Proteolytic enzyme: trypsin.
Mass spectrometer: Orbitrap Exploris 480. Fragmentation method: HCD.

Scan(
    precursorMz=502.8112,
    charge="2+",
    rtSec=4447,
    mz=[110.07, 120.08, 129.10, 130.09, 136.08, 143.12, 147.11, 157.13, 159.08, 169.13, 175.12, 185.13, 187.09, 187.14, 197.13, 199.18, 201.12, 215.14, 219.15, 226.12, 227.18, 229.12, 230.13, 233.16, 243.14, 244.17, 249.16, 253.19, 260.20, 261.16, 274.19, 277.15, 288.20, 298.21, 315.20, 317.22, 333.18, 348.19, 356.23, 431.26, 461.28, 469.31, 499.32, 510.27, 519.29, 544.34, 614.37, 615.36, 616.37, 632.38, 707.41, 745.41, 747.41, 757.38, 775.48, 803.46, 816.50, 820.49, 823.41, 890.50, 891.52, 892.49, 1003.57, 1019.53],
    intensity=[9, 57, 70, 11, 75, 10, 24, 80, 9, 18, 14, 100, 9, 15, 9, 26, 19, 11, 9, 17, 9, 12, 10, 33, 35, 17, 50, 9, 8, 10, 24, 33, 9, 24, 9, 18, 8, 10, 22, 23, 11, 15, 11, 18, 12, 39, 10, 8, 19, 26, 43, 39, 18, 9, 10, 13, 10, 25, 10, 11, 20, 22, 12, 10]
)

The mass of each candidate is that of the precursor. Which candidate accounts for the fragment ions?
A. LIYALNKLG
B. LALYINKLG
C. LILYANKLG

B, peptide LALYINKLG.

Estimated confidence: 99%
Fragment matches: 136.08 immonium Y, 157.13 a2+, 185.13 b2+, 298.21 b3+, 317.22 y3+, 356.23 internal INK, 431.26 y4+, 461.28 b4+, 469.31 internal INKL, 519.29 internal YINK, 544.34 y5+, 707.41 y6+, 803.46 y7-NH3+, 816.50 b7+, 820.49 y7+, 891.52 y8+